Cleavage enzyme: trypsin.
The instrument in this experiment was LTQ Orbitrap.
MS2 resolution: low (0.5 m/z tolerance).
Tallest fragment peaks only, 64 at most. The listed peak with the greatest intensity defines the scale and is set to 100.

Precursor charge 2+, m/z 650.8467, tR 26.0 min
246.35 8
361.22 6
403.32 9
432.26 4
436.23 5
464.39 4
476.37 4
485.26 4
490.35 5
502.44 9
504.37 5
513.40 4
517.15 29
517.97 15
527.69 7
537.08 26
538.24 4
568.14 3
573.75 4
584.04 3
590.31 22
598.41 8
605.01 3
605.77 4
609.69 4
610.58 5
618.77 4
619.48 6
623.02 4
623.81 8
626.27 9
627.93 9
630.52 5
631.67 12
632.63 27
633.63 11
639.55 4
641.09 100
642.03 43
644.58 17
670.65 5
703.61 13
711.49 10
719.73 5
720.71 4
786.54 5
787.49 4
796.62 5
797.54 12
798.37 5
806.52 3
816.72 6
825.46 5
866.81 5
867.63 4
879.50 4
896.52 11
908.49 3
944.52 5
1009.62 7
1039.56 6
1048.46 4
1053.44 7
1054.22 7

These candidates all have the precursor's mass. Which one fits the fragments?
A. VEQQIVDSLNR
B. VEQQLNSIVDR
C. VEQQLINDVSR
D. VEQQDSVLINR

Option C: VEQQLINDVSR. Compare the matched b and y ions: 6 for A, 7 for B, 12 for C and 5 for D.

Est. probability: 0.99
Identified fragments:
m/z 537.08: y9^2+
m/z 590.31: y5
m/z 703.61: y6
m/z 797.54: a7
m/z 711.49: b6
m/z 598.41: b5
m/z 361.22: y3
m/z 1039.56: b9
m/z 825.46: b7
m/z 944.52: y8
m/z 476.37: y4
m/z 485.26: b4